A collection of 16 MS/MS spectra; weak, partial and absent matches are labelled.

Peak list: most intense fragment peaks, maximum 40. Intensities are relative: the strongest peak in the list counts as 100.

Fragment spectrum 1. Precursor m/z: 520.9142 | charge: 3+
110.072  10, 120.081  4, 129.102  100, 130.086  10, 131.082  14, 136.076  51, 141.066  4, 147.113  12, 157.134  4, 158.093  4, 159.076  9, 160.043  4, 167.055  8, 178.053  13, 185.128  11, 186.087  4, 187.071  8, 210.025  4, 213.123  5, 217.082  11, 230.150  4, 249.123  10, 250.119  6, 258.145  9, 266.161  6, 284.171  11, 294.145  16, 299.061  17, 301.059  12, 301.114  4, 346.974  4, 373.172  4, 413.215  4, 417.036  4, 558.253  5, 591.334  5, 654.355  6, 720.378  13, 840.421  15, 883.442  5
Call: [Carbamidomethyl]-VTDANYGELQEHK
Match confidence: 70%
Marked peaks: 147.113 = y1, 284.171 = y2, 413.215 = y3, 654.355 = y5, 840.421 = y7, 258.145 = b2, 373.172 = b3, 558.253 = b5, 130.086 = y1-NH3, 266.161 = y2-H2O, 129.102 = a1, 230.150 = a2, 158.093 = int AN-CO, 159.076 = int DA-CO, 186.087 = int AN, 187.071 = int DA, 217.082 = int TD, 301.114 = int DAN, 110.072 = imm(H), 136.076 = imm(Y)

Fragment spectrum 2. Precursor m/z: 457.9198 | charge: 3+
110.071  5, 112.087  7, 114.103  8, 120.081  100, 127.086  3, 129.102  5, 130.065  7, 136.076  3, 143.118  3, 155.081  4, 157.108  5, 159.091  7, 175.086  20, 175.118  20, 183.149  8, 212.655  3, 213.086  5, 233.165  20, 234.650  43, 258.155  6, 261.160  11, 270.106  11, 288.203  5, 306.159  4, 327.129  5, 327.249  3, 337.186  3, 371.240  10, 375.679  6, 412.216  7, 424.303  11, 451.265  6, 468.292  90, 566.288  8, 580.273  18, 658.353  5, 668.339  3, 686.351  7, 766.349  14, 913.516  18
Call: no peptide assigned

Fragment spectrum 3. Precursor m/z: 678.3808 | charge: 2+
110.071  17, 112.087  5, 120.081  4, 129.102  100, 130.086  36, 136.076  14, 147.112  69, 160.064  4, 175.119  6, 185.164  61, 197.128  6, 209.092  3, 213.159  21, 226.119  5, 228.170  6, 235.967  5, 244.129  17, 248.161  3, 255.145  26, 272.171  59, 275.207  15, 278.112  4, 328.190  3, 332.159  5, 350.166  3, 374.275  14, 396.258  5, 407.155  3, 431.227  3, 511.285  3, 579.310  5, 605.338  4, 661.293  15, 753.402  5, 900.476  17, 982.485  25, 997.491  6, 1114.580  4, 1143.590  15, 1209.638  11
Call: LVDKFLEDVKK + a sodium ion in place of a proton (+21.982 Da) (site open)
Match confidence: 90%
Marked peaks: 147.112 = y1, 275.207 = y2, 374.275 = y3, 511.285 = y4, 753.402 = y6, 900.476 = y7, 1143.590 = y9, 213.159 = b2, 328.190 = b3, 982.485 = b8, 1209.638 = b10, 129.102 = y1-H2O, 130.086 = y1-NH3, 185.164 = a2, 228.170 = int VK, 244.129 = int DK, 120.081 = imm(F)

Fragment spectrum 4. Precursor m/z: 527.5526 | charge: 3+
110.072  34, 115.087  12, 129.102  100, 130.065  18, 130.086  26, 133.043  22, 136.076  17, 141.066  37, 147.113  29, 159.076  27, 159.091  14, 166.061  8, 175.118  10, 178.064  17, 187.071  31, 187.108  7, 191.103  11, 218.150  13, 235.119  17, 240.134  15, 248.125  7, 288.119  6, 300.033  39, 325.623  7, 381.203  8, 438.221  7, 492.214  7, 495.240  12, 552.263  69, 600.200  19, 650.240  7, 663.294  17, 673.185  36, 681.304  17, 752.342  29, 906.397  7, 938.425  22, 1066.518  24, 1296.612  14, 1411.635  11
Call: ADTEKWAEGGGHS[Phospho]R
Match confidence: 98%
Formula: C62H94N21O26P
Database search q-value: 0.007
Residues the ladder does not order: A1-D2, E4-E8, G9-S13
Marked peaks: 175.118 = y1, 650.240 = y6, 325.623 = y6²⁺, 187.071 = b2, 288.119 = b3, 381.203 = y3-H3PO4, 191.103 = y3-H3PO4²⁺, 438.221 = y4-H3PO4, 495.240 = y5-H3PO4, 248.125 = y5-H3PO4²⁺, 552.263 = y6-H3PO4, 681.304 = y7-H3PO4, 752.342 = y8-H3PO4, 938.425 = y9-H3PO4, 1066.518 = y10-H3PO4, 1296.612 = y12-H3PO4, 1411.635 = y13-H3PO4, 159.076 = a2, 110.072 = imm(H), 159.091 = imm(W)

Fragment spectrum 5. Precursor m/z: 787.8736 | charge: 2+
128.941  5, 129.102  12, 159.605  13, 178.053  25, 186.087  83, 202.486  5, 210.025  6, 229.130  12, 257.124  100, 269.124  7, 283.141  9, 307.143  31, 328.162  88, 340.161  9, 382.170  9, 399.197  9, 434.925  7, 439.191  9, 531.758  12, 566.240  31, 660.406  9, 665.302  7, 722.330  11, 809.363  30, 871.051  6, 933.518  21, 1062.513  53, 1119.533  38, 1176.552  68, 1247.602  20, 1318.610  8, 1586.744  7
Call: [Carbamidomethyl]-AGAAAGGPGVSGVC[Carbamidomethyl]VC[Carbamidomethyl]K
Match confidence: 65%
Marked peaks: 307.143 = y2, 566.240 = y4, 665.302 = y5, 722.330 = y6, 809.363 = y7, 1062.513 = y10, 531.758 = y10²⁺, 1119.533 = y11, 1176.552 = y12, 1247.602 = y13, 1318.610 = y14, 186.087 = b2, 257.124 = b3, 328.162 = b4, 399.197 = b5, 129.102 = y1-H2O, 229.130 = a3, 269.124 = int GGPG, 283.141 = int AGGP

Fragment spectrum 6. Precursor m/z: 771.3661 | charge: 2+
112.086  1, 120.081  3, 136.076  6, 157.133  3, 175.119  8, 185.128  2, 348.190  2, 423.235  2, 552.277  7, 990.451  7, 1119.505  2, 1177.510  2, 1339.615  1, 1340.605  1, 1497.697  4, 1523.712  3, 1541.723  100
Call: ALYLQYTDETFR, carrying a sodium ion in place of a proton (+21.982 Da) at an undetermined site
Match confidence: 40%
Marked peaks: 175.119 = y1, 423.235 = y3, 552.277 = y4, 185.128 = b2, 348.190 = b3, 990.451 = b8, 1119.505 = b9, 1177.510 = y9-NH3, 157.133 = a2, 1541.723 = p, 112.086 = imm(R-NH3), 120.081 = imm(F), 136.076 = imm(Y)

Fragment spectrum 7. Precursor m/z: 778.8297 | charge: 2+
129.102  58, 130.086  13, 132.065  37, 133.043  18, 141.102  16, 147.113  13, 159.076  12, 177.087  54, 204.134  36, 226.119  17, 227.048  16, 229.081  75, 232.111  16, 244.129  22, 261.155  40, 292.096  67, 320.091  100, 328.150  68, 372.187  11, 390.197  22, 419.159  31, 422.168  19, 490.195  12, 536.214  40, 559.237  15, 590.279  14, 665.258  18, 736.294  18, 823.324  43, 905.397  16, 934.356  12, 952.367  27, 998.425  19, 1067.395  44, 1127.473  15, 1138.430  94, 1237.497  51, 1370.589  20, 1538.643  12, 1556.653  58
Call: ADDKETC[Carbamidomethyl]FAEE[Carbamidomethyl]GK
Match confidence: 35%
Marked peaks: 147.113 = y1, 204.134 = y2, 390.197 = y3, 590.279 = y5, 998.425 = y8, 1127.473 = y9, 1370.589 = y11, 559.237 = b5, 129.102 = y1-H2O, 130.086 = y1-NH3, 372.187 = y3-H2O, 159.076 = a2, 1556.653 = p, 133.043 = imm(C(cam))

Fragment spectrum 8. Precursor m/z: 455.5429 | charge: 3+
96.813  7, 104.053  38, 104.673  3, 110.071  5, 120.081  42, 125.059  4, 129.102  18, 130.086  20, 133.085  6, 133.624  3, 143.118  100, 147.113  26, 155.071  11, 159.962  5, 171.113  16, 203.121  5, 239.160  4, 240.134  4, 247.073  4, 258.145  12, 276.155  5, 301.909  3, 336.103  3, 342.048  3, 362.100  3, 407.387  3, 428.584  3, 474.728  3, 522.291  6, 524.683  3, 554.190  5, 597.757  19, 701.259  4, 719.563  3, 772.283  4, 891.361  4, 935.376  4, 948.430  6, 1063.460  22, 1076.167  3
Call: AVMDDFAAFVEK with a sodium ion in place of a proton (+21.982 Da) (unlocalised)
Match confidence: 90%
Marked peaks: 147.113 = y1, 276.155 = y2, 522.291 = y4, 948.430 = y8, 474.728 = y8²⁺, 1063.460 = y9, 597.757 = y10²⁺, 171.113 = b2, 554.190 = b5, 701.259 = b6, 772.283 = b7, 129.102 = y1-H2O, 130.086 = y1-NH3, 258.145 = y2-H2O, 143.118 = a2, 247.073 = int MD, 104.053 = imm(M), 120.081 = imm(F)

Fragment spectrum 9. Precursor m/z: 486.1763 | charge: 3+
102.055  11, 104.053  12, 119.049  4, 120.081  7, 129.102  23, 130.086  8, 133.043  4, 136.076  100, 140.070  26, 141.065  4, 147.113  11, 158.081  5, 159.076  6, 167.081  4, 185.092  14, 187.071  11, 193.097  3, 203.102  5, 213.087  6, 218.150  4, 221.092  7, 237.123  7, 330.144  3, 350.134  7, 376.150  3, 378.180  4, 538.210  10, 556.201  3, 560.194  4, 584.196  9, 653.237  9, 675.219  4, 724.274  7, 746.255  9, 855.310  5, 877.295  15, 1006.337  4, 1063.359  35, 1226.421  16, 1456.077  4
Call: ETYGEMADC[Carbamidomethyl]C[Carbamidomethyl]AK plus a sodium ion in place of a proton (+21.982 Da), site not determined
Match confidence: 90%
Marked peaks: 147.113 = y1, 218.150 = y2, 378.180 = y3, 538.210 = y4, 653.237 = y5, 724.274 = y6, 855.310 = y7, 1006.337 = y8, 1063.359 = y9, 1226.421 = y10, 129.102 = y1-H2O, 130.086 = y1-NH3, 213.087 = b2-H2O, 376.150 = b3-H2O, 584.196 = b5-H2O, 102.055 = a1, 203.102 = a2, 159.076 = int AD-CO, 187.071 = int AD, 193.097 = int YG-CO, 221.092 = int YG, 104.053 = imm(M), 133.043 = imm(C(cam)), 136.076 = imm(Y)

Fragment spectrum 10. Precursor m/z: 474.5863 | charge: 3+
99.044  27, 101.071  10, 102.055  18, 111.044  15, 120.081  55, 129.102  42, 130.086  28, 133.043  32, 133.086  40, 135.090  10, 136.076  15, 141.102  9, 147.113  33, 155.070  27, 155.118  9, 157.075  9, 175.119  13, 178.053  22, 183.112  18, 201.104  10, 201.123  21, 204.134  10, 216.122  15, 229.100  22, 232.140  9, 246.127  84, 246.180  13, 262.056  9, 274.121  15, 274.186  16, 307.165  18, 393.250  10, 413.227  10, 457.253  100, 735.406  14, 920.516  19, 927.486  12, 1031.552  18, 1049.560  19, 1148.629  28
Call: C[Carbamidomethyl]LVEK[Carbamidomethyl]GDVAFVK
Match confidence: 65%
Runners-up: C[Carbamidomethyl]LVEKGD[Carbamidomethyl]VAFVK - 5%
These differ only in where the modification sits.
Marked peaks (first sequence): 147.113 = y1, 246.180 = y2, 393.250 = y3, 735.406 = y7, 920.516 = y8, 1049.560 = y9, 1148.629 = y10, 274.121 = b2, 129.102 = y1-H2O, 130.086 = y1-NH3, 1031.552 = y9-H2O, 133.043 = a1, 246.127 = a2, 102.055 = imm(E), 120.081 = imm(F)

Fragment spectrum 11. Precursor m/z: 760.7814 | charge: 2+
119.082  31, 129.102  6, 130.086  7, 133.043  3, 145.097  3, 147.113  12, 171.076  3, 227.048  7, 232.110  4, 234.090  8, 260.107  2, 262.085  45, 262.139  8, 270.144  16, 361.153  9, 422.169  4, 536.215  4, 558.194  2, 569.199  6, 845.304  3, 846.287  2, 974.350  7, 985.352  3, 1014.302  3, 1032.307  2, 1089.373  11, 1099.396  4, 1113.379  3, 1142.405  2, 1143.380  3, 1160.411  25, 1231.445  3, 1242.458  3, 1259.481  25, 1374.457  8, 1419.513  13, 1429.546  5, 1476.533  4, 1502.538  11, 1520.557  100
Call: TC[Carbamidomethyl]VADESAENC[Carbamidomethyl]DK + a sodium ion in place of a proton (+21.982 Da) (site open)
Match confidence: 90%
Marked peaks: 147.113 = y1, 262.139 = y2, 422.169 = y3, 536.215 = y4, 845.304 = y7, 974.350 = y8, 1089.373 = y9, 1160.411 = y10, 1259.481 = y11, 1419.513 = y12, 262.085 = b2, 361.153 = b3, 985.352 = b9, 1099.396 = b10, 1374.457 = b12, 129.102 = y1-H2O, 130.086 = y1-NH3, 1142.405 = y10-H2O, 1143.380 = y10-NH3, 1242.458 = y11-NH3, 234.090 = a2, 1520.557 = p, 232.110 = int C[Carbamidomethyl]V-CO, 260.107 = int C[Carbamidomethyl]V, 133.043 = imm(C(cam))

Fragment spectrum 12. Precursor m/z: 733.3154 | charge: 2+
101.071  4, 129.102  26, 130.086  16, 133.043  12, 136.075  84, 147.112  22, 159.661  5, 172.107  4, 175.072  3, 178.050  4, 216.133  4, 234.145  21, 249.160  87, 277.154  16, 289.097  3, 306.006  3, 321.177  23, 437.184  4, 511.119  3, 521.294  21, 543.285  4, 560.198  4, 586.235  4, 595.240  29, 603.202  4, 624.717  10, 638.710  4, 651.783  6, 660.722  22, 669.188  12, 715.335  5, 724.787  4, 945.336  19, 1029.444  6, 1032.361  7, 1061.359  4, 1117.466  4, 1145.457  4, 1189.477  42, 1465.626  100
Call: YIC[Carbamidomethyl]ENQDSISSK and a sodium ion in place of a proton (+21.982 Da), position not fixed by the fragments
Match confidence: 90%
Marked peaks: 147.112 = y1, 234.145 = y2, 321.177 = y3, 521.294 = y5, 1029.444 = y9, 1189.477 = y10, 595.240 = y10²⁺, 651.783 = y11²⁺, 277.154 = b2, 437.184 = b3, 945.336 = b7, 1032.361 = b8, 1145.457 = b9, 129.102 = y1-H2O, 130.086 = y1-NH3, 216.133 = y2-H2O, 586.235 = y10-H2O²⁺, 249.160 = a2, 1465.626 = p, 175.072 = int SS, 101.071 = imm(Q), 133.043 = imm(C(cam)), 136.075 = imm(Y)

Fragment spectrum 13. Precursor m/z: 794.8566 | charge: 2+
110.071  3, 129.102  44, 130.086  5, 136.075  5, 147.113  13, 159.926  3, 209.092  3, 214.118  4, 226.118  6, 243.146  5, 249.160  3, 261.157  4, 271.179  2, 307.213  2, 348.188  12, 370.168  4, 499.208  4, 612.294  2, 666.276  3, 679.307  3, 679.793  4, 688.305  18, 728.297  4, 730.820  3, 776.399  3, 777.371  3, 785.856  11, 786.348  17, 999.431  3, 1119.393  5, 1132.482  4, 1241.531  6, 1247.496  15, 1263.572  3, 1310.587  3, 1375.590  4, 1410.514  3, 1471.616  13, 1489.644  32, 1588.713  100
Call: VNKDDEEFIESNK with a sodium ion in place of a proton (+21.982 Da); the site is not settled
Match confidence: 90%
Marked peaks: 147.113 = y1, 261.157 = y2, 348.188 = y3, 499.208 = y4, 612.294 = y5, 1132.482 = y9, 1247.496 = y10, 1375.590 = y11, 688.305 = y11²⁺, 1489.644 = y12, 214.118 = b2, 1241.531 = b10, 129.102 = y1-H2O, 130.086 = y1-NH3, 243.146 = y2-H2O, 999.431 = y8-H2O, 679.307 = y11-H2O²⁺, 679.793 = y11-NH3²⁺, 1471.616 = y12-H2O, 785.856 = p-H2O²⁺, 786.348 = p-NH3²⁺, 1588.713 = p

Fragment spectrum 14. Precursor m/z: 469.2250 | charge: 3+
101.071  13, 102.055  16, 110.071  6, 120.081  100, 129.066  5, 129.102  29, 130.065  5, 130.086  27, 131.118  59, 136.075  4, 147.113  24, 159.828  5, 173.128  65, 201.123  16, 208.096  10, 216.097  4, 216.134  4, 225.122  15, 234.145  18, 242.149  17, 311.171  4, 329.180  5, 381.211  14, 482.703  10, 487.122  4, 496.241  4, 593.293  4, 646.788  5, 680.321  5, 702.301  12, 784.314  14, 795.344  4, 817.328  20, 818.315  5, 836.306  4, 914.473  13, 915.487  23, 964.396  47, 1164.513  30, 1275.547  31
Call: LQSLFDSPDFSK plus a sodium ion in place of a proton (+21.982 Da), site not determined
Match confidence: 90%
Marked peaks: 147.113 = y1, 234.145 = y2, 381.211 = y3, 496.241 = y4, 593.293 = y5, 680.321 = y6, 817.328 = y7, 964.396 = y8, 482.703 = y8²⁺, 1164.513 = y10, 646.788 = y11²⁺, 242.149 = b2, 329.180 = b3, 129.102 = y1-H2O, 130.086 = y1-NH3, 216.134 = y2-H2O, 1275.547 = y11-NH3, 225.122 = b2-NH3, 311.171 = b3-H2O, 173.128 = int SL-CO, 201.123 = int SL, 216.097 = int QS, 101.071 = imm(Q), 120.081 = imm(F)

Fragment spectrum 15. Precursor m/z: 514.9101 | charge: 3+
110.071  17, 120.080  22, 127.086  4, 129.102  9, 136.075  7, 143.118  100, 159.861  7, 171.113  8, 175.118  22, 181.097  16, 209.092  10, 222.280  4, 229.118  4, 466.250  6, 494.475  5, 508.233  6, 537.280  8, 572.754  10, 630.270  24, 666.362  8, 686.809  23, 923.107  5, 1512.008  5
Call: GLIDEVNQDFTNR + a sodium ion in place of a proton (+21.982 Da) (site open)
Match confidence: 90%
Marked peaks: 175.118 = y1, 537.280 = y4, 508.233 = y8²⁺, 572.754 = y9²⁺, 630.270 = y10²⁺, 686.809 = y11²⁺, 171.113 = b2, 143.118 = a2, 229.118 = int ID, 120.080 = imm(F)

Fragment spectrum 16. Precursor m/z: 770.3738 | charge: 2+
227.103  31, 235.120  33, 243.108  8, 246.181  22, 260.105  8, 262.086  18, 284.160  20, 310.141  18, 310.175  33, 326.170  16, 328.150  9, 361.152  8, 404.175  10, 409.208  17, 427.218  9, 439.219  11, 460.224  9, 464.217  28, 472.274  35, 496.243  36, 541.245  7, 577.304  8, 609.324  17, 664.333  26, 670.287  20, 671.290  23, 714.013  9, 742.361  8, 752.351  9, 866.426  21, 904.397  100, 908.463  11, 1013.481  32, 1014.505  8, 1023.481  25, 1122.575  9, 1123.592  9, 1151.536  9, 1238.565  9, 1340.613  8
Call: VTTSQDMLSIME[Carbamidomethyl]K
Match confidence: 65%
Runners-up: VTTSQDMLSIMEK[Carbamidomethyl] - 5%
These differ only in where the modification sits.
Marked peaks (first sequence): 464.217 = y3, 577.304 = y4, 664.333 = y5, 908.463 = y7, 1023.481 = y8, 1151.536 = y9, 1238.565 = y10, 284.160 = b3-H2O

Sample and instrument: Sampled organism(s): Homo sapiens. CSF 50 ul, RapigestSF denaturation, DTT reduction, IAM alkylation, overnight trypsin digestion, desalting; nanoLC (EASY-nLC 1000) Q Exactive Plus, 120 min gradient, DDA HCD. The proteins underwent trypsin digestion. Charge deconvolution was applied to those fragments whose charge was readable.